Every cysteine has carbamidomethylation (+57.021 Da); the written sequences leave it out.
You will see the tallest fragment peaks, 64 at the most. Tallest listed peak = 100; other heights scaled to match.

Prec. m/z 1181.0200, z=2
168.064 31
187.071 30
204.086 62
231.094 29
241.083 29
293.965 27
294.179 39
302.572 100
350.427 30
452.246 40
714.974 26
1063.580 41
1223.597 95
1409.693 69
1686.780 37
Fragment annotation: 294.179 y2, 452.246 y4, 1063.580 y9, 1223.597 y10, 1409.693 y11, 1686.780 y13, 187.071 b2, 231.094 internal-ET
Matches:
  GETEEEYNWCLEQQLSAFK - 90%
Modified residues: only the fixed ones; Molecular formula: C103H149N25O37S; Precursor mass error: -0.5 ppm; Matched intensity: 55%; Bond coverage: 7 of 18; Residues whose order the peaks leave open: G1-E2, T3-E6, Y7-N8, L11-L15, S16-A17, F18-K19

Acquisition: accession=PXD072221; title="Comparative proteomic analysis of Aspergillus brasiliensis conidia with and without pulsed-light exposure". Organism of origin: Aspergillus brasiliensis CBS 101740. The proteins had been digested by trypsin. Spectra from Q Exactive HF.